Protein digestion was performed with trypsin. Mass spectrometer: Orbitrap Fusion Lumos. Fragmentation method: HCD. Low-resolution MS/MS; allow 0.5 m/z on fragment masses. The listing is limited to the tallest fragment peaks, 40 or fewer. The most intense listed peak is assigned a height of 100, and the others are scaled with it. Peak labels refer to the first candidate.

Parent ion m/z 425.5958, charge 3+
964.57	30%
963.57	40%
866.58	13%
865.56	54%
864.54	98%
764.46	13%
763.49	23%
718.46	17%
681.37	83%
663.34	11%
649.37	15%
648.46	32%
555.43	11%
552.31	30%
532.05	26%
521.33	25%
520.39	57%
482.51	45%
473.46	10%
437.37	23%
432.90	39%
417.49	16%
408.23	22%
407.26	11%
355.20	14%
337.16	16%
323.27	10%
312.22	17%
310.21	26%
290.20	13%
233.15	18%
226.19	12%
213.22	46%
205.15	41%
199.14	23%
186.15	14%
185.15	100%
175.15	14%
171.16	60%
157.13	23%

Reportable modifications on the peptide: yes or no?
No reportable modification.

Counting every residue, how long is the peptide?
Peptide length = 11 residues.

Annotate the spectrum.
  310.21 y_2 +YK
  520.39 y_4 +PL
  648.46 y_5 +K
  763.49 y_6 +D
  864.54 y_7 +T
  432.90 y_7²⁺
  963.57 y_8 +V
  482.51 y_8²⁺
  532.05 y_9²⁺ +V
  355.20 y_9³⁺
  213.22 b_2 +VL
  312.22 b_3 +V
  473.46 y_8-H2O²⁺
  185.15 a_2
  521.33 y_4 M+1
  649.37 y_5 M+1
  764.46 y_6 M+1
  865.56 y_7 M+1
  964.57 y_8 M+1

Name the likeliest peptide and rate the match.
{"VLVVTDKPLYK": "high, 99%"}

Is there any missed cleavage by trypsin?
No, none.

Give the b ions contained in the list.
b2 and b3.

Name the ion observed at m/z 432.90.
m/z 432.90 is assigned as y_7²⁺, that is, the last 7 residues (TDKPLYK), charge 2+.

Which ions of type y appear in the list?
y2, y4, y5, y6, y7, y8 and y9.